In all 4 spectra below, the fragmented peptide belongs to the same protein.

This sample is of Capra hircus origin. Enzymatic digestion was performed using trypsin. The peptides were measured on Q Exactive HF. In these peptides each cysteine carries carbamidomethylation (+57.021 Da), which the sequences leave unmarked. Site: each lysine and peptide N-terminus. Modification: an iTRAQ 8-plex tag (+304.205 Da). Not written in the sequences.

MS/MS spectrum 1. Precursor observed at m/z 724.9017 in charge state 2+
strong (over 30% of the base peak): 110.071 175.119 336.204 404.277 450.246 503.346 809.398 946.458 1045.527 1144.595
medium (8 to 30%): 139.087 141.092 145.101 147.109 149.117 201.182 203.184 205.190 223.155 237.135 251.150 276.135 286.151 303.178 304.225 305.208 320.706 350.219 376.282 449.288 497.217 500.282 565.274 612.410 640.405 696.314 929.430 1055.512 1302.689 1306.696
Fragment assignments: y_1+ +R 175.119, y_2+ +Q 303.178, y_3+ +F 450.246, y_4+ +D 565.274, y_5+ +M 696.314, y_6+ +I 809.398, y_7+ +H 946.458, y_8+ +V 1045.527, b_1+ +V 404.277, b_2+ +V 503.346, b_3+ +H 640.405, b_6++ +IMD 500.282, y_2-NH3+ 286.151, y_7-NH3+ 929.430, a_1+ 376.282, a_3+ 612.410, int. HI-CO 223.155, int. VH 237.135, int. HI 251.150, int. FQ 276.135, int. VHI 350.219, int. HIMD 497.217, H immonium 110.071
ID: VVHIMDFQR 0.99

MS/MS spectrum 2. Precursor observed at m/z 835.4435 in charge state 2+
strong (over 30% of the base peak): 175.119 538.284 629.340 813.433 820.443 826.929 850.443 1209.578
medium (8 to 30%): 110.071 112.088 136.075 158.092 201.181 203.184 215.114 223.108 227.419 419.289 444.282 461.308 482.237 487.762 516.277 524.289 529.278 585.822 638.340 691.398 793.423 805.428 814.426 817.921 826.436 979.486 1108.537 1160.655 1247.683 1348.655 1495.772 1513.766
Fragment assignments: y_1+ +R 175.119, y_4+ +SYG 482.237, y_7+ +PTL 793.423, y_8+ +G 850.443, y_9+ +E 979.486, y_10+ +E 1108.537, y_11+ +T 1209.578, b_1+ +R 461.308, b_3+ +TE 691.398, b_4+ +E 820.443, b_6++ +GP 487.762, b_7++ +T 538.284, b_9++ +LS 638.340, b_11+ +YG 1495.772, y_1-NH3+ 158.092, y_2-NH3+ 215.114, b_7-H2O++ 529.278, b_8-H2O++ 585.822, b_9-H2O++ 629.340, prec-H2O++ 826.436, prec-NH3++ 826.929, R-NH3 immonium 112.088, Y immonium 136.075
ID: RTEEGPTLSYGR 0.99

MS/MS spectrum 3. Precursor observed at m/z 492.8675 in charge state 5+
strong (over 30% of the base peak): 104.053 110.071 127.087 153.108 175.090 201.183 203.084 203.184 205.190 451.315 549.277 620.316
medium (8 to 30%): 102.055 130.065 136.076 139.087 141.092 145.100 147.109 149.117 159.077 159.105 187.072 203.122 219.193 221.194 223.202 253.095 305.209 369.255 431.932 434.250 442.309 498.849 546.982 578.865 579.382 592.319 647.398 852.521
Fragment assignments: y_1+ +K 451.315, y_2++ +K 442.309, y_3++ +L 498.849, y_4++ +C 578.865, y_5++ +H 647.398, y_5+++ 431.932, y_8+++ +MVD 546.982, b_1+ +E 434.250, b_2+ +D 549.277, b_3+ +A 620.316, a_3+ 592.319, int. DA-CO 159.077, int. AM-CO 175.090, int. DA 187.072, int. AM 203.084, E immonium 102.055, M immonium 104.053, H immonium 110.071, tag ion 305.209
ID: EDAMAMVDHCLKK 0.99

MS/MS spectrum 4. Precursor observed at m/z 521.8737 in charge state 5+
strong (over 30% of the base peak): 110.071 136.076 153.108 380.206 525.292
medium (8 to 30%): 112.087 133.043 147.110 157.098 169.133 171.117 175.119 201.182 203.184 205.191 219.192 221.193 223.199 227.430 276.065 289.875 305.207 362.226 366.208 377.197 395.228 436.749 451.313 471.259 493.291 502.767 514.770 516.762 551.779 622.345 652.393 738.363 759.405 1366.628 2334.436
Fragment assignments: y_1+ +K 451.313, y_3+ +SN 652.393, y_4++ +H 395.228, y_6++ +PV 493.291, b_1+ +G 362.226, b_2+ +Y 525.292, b_3+ +P 622.345, b_4+ +H 759.405, b_4++ 380.206, b_5++ +L 436.749, b_6++ +C 516.762, int. CD 276.065, H immonium 110.071, C(cam) immonium 133.043, Y immonium 136.076
ID: GYPHLCSICDLPVHSNK 0.99

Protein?
Matrin-3 (MATR3, A0A8C2PFC6).

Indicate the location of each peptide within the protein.
RTEEGPTLSYGR (197-208), GYPHLCSICDLPVHSNK (336-352), VVHIMDFQR (447-455), EDAMAMVDHCLKK (591-603).

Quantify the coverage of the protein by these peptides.
5% (51 of 946 residues).